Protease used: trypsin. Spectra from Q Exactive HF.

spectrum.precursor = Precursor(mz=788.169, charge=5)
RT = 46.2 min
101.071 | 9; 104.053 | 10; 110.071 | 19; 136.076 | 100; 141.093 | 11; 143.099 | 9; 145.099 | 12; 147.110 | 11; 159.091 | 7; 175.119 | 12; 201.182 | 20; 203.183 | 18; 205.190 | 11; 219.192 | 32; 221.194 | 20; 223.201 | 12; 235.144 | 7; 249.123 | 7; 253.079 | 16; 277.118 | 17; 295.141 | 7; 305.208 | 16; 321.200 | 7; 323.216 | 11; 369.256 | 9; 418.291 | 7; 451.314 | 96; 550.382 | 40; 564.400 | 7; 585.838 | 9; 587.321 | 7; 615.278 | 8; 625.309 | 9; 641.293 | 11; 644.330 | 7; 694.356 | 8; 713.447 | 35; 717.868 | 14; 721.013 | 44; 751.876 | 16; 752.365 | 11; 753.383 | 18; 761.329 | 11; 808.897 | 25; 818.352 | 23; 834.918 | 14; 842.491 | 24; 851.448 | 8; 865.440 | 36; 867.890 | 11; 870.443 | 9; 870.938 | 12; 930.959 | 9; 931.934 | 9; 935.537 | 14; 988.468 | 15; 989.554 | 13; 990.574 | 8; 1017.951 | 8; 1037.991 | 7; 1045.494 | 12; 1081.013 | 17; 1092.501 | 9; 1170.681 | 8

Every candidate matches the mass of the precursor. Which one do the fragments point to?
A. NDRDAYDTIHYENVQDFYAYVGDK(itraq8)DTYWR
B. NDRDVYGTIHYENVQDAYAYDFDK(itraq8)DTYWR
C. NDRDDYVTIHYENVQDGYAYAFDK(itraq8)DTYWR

C, which is NDRDDYVTIHYENVQDGYAYAFDK(itraq8)DTYWR. Totals of matched b and y ions: 3 for A, 4 for B and 15 for C.

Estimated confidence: 99%
Annotated peaks: 136.076 -> immonium Y; 818.352 -> b13^2+; 110.071 -> immonium H; 753.383 -> y9^2+; 717.868 -> y8^2+; 834.918 -> y10^2+; 870.938 -> y11^2+ M+1; 175.119 -> y1; 761.329 -> b12^2+; 867.890 -> b14^2+; 870.443 -> y11^2+; 931.934 -> b15^2+; 1092.501 -> b9; 625.309 -> y4; 101.071 -> immonium Q; 615.278 -> b10^2+; 1017.951 -> b17^2+; 1037.991 -> y14^2+; 644.330 -> y7^2+; 159.091 -> immonium W